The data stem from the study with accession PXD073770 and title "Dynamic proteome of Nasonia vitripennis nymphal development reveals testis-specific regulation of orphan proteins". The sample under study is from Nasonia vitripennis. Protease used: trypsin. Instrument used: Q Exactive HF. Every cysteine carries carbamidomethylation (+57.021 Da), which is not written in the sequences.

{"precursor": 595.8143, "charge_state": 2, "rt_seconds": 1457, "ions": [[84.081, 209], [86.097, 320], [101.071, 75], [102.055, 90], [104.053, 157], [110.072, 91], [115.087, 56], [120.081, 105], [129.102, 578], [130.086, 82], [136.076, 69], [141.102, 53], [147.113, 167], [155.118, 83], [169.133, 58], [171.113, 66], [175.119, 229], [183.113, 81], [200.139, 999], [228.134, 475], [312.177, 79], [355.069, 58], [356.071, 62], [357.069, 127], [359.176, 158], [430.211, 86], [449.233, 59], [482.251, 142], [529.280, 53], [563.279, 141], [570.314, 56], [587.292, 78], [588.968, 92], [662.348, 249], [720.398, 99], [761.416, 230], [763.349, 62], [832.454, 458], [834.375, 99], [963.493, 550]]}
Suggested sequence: NIMAVVNHHR (firm, 99%)
PTMs: none
Precursor error: +0.2 ppm
Bonds covered: 8 of 9
Protein match: Apolipophorins (100120378, A0A7M7G5E8)
Protein positions: 2445-2454
Species: Nasonia vitripennis
Residues whose order the peaks leave open: N1-I2
Fragment assignments:
175.119 → y(1)
312.177 → y(2)
449.233 → y(3)
563.279 → y(4)
662.348 → y(5)
761.416 → y(6)
832.454 → y(7)
963.493 → y(8)
482.251 → y(8) 2+
228.134 → b(2)
359.176 → b(3)
430.211 → b(4)
529.280 → b(5)
200.139 → a(2)
171.113 → int AV
86.097 → immonium L/I
104.053 → immonium M
110.072 → immonium H